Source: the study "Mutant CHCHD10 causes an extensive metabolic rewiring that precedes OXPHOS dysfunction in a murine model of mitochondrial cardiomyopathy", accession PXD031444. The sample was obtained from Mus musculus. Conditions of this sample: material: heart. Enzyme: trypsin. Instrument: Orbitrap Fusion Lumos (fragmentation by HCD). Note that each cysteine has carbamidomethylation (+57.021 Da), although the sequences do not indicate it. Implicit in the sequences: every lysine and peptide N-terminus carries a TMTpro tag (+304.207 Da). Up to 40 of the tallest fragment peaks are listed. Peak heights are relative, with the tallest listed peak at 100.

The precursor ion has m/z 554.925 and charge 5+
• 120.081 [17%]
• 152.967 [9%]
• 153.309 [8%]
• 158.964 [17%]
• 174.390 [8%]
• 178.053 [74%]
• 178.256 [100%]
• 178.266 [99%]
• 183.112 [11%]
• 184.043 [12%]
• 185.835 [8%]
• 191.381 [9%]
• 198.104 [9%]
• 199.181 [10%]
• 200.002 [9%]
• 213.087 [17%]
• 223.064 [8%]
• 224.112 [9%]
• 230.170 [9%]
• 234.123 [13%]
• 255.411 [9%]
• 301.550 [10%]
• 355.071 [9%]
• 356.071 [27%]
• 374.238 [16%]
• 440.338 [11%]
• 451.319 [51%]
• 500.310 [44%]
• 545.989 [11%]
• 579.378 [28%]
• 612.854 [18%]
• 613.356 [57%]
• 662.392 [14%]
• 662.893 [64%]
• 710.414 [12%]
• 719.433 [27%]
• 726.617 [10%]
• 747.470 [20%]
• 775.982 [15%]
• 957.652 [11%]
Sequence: DKFPEVIINFPDPAQK, probability 99%
PTMs: only the fixed ones | Elemental formula: C111[13C]21H207N23[15N]6O34 | Theoretical neutral mass: 2769.5887 Da | Intensity explained: 37% | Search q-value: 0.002 | From protein: Vigilin (Hdlbp, Q8VDJ3) | Organism: Mus musculus | Residues the ladder does not order: D1-F3, P4-E5, N9-D12, P13-A14
Peak assignments: F immonium at 120.081, y4++ at 374.238, y1 at 451.319, b3++ at 500.310, y2 at 579.378, b5++ at 613.356, b6++ at 662.893, b7++ at 719.433, y4 at 747.470, b8++ at 775.982